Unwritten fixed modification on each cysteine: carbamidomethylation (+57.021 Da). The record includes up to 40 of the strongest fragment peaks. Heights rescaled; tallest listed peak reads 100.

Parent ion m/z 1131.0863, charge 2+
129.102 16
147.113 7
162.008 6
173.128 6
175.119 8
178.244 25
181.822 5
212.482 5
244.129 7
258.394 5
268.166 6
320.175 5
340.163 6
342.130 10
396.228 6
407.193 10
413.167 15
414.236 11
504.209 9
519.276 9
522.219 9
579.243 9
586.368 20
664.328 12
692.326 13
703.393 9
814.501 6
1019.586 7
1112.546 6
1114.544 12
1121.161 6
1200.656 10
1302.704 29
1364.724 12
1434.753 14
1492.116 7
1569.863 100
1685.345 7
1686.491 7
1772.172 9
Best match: DYKDGIPGLPLEYVDIVAQR
Conf.: 0.90
Modifications: none; Error: -7.0 ppm; Cleavages seen: 7 of 19; Order taken from the database: D1-K3, P7-L9, P10-D15, I16-Q19
Annotated peaks:
y1: 175.12
int(KD): 244.13
int(GIP): 268.17
b3: 407.19
int(KDGI): 414.24
b4-H2O: 504.21
b4: 522.22
b5: 579.24
y5: 586.37
a6: 664.33
b6: 692.33
y11: 1302.70
y14: 1569.86

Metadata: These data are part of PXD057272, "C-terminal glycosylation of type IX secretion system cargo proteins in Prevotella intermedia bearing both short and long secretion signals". Sample species: Prevotella intermedia ATCC 25611 = DSM 20706. Cleaved with trypsin. Data acquired on Orbitrap Fusion Lumos.